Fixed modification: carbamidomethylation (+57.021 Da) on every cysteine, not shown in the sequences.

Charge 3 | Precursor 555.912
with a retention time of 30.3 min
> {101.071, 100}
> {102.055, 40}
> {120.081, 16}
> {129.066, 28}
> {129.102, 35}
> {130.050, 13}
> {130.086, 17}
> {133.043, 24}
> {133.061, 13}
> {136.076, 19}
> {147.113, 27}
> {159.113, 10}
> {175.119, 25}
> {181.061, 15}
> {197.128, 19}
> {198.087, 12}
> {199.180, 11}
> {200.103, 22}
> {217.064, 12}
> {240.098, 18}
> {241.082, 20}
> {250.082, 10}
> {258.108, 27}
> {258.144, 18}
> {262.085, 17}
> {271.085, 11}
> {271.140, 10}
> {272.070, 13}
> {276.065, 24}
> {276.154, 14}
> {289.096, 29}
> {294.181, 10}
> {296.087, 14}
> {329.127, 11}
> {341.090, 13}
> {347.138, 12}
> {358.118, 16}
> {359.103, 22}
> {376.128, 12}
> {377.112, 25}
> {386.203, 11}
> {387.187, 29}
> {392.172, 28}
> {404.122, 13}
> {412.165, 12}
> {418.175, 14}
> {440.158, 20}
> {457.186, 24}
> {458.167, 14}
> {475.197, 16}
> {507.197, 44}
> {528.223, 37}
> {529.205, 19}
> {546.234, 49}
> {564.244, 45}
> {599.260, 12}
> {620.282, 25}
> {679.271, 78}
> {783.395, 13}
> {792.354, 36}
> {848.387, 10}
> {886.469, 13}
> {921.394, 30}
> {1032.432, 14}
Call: QCSVAAQEIDCQEK [99%]
Modifications: only the fixed ones
Molecular formula: C65H108N20O27S2
Monoisotopic mass: 1664.7134 Da
Share of listed intensity explained: 67%
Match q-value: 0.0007
Order not fixed by the main ion series: Q1-C2, A6-Q7, C11-Q12
Identified fragments: 147.11 is y1, 276.15 is y2, 564.24 is y4, 679.27 is y5, 792.35 is y6, 921.39 is y7, 289.10 is b2, 376.13 is b3, 475.20 is b4, 546.23 is b5, 129.10 is y1-H2O, 130.09 is y1-NH3, 258.14 is y2-H2O, 386.20 is y3-H2O, 387.19 is y3-NH3, 1032.43 is y8-NH3, 271.09 is b2-H2O, 272.07 is b2-NH3, 358.12 is b3-H2O, 359.10 is b3-NH3, 457.19 is b4-H2O, 458.17 is b4-NH3, 528.22 is b5-H2O, 529.21 is b5-NH3, 599.26 is b6-H2O, 101.07 is a1, 200.10 is int AQ, 240.10 is int QE-H2O, 258.11 is int QE, 271.14 is int AAQ, 276.07 is int DC, 329.13 is int CSV-H2O, 347.14 is int CSV, 404.12 is int DCQ, 418.18 is int CSVA, 102.06 is Imm-E, 133.04 is Imm-C(cam)

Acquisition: Organism of origin: Synechococcus elongatus PCC 7942 = FACHB-805. Sample conditions: strain: PCC 7942; material: isolated thylakoid membranes; genotype: wild type; medium: BG11; treatment: growth light (40 µmol photons m-2 s-1); time: 14 days. Enzymatic digestion was performed using trypsin. Instrument of acquisition: Q Exactive.